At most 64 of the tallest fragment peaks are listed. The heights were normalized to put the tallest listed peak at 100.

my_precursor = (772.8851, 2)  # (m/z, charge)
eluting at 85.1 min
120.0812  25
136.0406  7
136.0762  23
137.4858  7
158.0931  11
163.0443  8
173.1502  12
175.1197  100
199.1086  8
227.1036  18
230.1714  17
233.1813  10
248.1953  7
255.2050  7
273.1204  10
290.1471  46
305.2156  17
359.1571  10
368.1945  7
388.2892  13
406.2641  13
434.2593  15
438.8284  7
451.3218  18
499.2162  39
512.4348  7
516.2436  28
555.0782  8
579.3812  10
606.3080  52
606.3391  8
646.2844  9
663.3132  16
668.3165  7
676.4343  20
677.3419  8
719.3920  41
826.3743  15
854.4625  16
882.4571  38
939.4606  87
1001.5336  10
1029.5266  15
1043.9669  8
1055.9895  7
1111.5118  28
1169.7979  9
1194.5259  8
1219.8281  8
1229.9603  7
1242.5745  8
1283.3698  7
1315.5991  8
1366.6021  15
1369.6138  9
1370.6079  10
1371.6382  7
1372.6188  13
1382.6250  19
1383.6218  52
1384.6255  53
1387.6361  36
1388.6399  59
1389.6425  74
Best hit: (tmtpro)-EGDLYFPEDR (almost certain)
Formula: C63[13C]7H102N14[15N]2O23; Backbone bonds with an ion: 7 of 9; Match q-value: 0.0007; Source protein: TAF6-like RNA polymerase II p300/CBP-associated factor-associated factor 65 kDa subunit 6L (Taf6l, Q8R2K4); Stretches of unproven order: G2-D3, P7-E8
Peak assignments: 175.1197 y1 | 290.1471 y2 | 516.2436 y4 | 663.3132 y5 | 826.3743 y6 | 939.4606 y7 | 1111.5118 y9 | 434.2593 b1 | 606.3080 b3 | 719.3920 b4 | 882.4571 b5 | 1029.5266 b6 | 158.0931 y1-NH3 | 273.1204 y2-NH3 | 499.2162 y4-NH3 | 646.2844 y5-NH3 | 406.2641 a1 | 854.4625 a5 | 1001.5336 a6 | 199.1086 internal-PE-CO | 227.1036 internal-PE | 120.0812 immonium F | 136.0762 immonium Y | 305.2156 whole tag

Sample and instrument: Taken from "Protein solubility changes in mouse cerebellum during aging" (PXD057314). Sample organism: Mus musculus. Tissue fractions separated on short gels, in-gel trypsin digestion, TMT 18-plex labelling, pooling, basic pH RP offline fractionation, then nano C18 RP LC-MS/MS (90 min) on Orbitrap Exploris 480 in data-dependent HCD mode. Sample conditions: run type: fraction series; material: cerebellum; fraction: 30. Digestion protease: trypsin. MS instrument: Orbitrap Exploris 480 | fragmentation: HCD.